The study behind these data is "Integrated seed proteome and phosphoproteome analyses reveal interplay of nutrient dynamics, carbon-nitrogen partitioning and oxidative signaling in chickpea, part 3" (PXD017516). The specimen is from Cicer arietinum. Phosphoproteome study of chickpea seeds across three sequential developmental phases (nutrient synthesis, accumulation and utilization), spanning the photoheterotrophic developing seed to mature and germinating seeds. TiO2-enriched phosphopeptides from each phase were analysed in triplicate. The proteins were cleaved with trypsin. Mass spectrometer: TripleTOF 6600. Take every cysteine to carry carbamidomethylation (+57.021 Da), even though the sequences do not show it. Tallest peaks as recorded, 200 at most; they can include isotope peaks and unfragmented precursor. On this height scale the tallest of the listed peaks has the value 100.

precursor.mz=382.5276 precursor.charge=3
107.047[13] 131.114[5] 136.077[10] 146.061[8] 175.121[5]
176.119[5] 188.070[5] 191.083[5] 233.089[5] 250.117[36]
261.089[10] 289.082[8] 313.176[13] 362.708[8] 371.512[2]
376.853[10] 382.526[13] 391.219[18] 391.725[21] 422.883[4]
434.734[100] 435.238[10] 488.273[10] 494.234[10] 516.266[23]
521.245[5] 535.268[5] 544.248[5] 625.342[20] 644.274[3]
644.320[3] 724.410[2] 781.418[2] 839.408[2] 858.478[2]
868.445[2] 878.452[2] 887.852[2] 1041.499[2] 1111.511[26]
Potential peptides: {"NYSGVHEAIR": "99%"}
Intensity explained: 63% | Backbone bonds with an ion: 6 of 9 | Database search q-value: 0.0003 | Species: Cicer arietinum | Precursor neutral mass: 1144.561 Da | Order not shown by the fragments: H6-I9
Marked peaks:
Y immonium 136.077
y1 175.121
a2 250.117
b2-NH3 261.089
y5 2+ 313.176
y6 2+ 362.708
precursor-NH3 3+ 376.853
precursor 3+ 382.526
y7 2+ 391.219
y8 2+ 434.734
y8 2+ M+1 435.238
y9 2+ 516.266
y5 625.342
y6 724.410